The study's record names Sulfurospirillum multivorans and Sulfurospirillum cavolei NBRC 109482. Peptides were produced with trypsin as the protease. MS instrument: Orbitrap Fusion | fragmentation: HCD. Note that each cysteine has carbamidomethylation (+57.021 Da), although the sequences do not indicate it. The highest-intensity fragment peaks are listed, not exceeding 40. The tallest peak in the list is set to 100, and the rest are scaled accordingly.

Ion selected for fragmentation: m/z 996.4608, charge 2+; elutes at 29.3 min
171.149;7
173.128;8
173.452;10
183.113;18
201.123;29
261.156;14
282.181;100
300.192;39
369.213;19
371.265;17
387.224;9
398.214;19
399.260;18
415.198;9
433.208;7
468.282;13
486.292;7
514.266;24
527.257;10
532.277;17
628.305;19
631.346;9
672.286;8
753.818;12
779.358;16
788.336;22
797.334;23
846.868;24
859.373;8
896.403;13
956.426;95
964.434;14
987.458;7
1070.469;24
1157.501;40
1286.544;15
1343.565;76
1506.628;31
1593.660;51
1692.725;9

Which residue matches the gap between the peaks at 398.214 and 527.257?
With a residue mass of 129.043, glutamate (E) matches the gap of 129.043.

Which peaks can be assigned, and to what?
y2 +NK at 261.156 | y3 +H at 398.214 | y4 +E at 527.257 | y5 +T at 628.305 | y6 +C at 788.336 | y7 +A at 859.373 | y8 +P at 956.426 | y9 +N at 1070.469 | y10 +S at 1157.501 | y11 +E at 1286.544 | y12 +G at 1343.565 | y12++ at 672.286 | y13 +Y at 1506.628 | y13++ at 753.818 | y14 +S at 1593.660 | y14++ at 797.334 | y15 +V at 1692.725 | y15++ at 846.868 | y16++ +V at 896.403 | b2 +VT at 201.123 | b3 +V at 300.192 | b4 +V at 399.260 | b5 +S at 486.292 | b2-H2O at 183.113 | b3-H2O at 282.181 | b5-H2O at 468.282 | b6-H2O at 631.346 | a2 at 173.128 | a4 at 371.265 | precursor-H2O++ at 987.458 | internal-TVVS at 387.224

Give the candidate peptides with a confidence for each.
1) VTVVSYGESNPACTEHNK	99%

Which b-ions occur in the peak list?
b2, b3, b4 and b5.

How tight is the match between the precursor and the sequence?
Calculated m/z 996.4600 implies an error of +0.8 ppm.

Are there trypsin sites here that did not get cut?
None.

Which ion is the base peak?
m/z 282.181 is identified as b3-H2O, representing the first 3 residues (VTV), charge 1+ after loss of water.